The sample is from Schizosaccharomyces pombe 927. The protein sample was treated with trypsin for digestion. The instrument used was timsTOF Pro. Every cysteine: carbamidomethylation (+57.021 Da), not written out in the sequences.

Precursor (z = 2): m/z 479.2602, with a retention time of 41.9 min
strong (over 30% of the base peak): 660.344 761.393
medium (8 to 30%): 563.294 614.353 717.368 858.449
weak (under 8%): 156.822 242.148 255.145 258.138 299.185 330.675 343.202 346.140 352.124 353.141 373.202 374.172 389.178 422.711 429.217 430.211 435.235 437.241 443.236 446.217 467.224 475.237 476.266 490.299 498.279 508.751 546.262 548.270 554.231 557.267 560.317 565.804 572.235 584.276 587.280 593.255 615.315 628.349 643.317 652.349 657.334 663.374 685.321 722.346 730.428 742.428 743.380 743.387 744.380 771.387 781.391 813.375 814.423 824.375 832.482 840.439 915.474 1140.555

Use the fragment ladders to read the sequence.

For the precursor at m/z 479.2602 in charge state 2+, the neutral mass is 956.506 Da.

y series, reading in from the C-terminus, initial value water plus a proton (19.018):
y? 435.235: +416.217 = an unassigned stretch
y? 563.294: +128.059 = Q
y? 660.344: +97.050 = P
y? 761.393: +101.049 = T
y? 858.449: +97.056 = P
Subtracting the last y ion from MH+: 99.06 = V

These singly charged ions give only part of the sequence: VPTPQ[gap 416.217].

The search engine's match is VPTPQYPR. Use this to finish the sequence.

The gap of 416.217 is YPR, calculated 416.217.
Total: 956.508 Da calculated, 956.506 Da from the precursor.

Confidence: 0.99
Annotated peaks: {"y(2)-NH3": 255.145, "y(5)++": 330.675, "y(3)": 435.235, "y(4)-NH3": 546.262, "y(4)": 563.294, "internal PTPQY": 587.280, "y(5)-NH3": 643.317, "y(5)": 660.344, "y(6)-H2O": 743.380, "y(6)": 761.393, "y(7)-H2O": 840.439, "y(7)": 858.449}